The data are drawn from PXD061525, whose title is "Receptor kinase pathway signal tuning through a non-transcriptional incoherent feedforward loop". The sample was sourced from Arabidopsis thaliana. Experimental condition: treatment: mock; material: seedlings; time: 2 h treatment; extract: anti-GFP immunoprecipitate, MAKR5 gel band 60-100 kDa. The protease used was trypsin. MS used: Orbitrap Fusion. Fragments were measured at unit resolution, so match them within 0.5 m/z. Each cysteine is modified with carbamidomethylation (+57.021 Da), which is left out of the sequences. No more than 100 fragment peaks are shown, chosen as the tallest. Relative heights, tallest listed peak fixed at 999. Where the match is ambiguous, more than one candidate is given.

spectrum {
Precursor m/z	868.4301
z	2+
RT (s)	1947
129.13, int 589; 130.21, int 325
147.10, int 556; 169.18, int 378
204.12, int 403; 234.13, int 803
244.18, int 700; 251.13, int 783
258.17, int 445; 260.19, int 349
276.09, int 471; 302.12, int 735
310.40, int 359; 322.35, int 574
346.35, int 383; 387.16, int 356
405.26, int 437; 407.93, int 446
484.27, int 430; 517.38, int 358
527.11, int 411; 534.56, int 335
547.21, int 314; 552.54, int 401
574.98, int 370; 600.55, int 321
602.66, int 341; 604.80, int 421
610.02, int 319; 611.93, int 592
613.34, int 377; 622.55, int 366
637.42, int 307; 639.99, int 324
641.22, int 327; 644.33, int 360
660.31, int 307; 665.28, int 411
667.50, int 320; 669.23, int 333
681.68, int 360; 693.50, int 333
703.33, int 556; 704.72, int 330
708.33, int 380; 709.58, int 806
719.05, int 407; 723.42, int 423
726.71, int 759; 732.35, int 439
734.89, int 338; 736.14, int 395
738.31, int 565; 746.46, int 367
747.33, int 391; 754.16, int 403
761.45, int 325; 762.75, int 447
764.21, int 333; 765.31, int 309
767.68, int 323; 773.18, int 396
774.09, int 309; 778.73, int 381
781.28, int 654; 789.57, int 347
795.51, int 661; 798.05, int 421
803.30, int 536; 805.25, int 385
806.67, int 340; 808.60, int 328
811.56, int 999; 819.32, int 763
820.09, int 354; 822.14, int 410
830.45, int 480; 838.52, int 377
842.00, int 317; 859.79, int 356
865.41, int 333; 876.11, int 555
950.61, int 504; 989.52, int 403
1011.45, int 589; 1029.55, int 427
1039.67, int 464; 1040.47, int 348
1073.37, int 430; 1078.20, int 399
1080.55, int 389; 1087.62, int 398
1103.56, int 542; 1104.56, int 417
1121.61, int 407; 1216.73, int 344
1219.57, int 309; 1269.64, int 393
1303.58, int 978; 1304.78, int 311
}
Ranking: {"MSTISLNNTAAQVEEK": "90%", "LHAFVEYETVEAAEK": "5%"}
The fragments do not clearly separate these candidates.
Formula: C71H122N20O28S; Theoretical neutral mass: 1734.8458 Da; Explained intensity: 12%; Neutral mass: 1734.846 Da
Fragment matches (best match):
| m/z | ion |
|---|---|
| 147.10 | y1 |
| 276.09 | y2 |
| 302.12 | b3-18 |
| 405.26 | y3 |
| 703.33 | y6 |
| 747.33 | b7 |
| 989.52 | y9 |
| 1103.56 | y10 |
| 1216.73 | y11 |
| 1303.58 | y12 |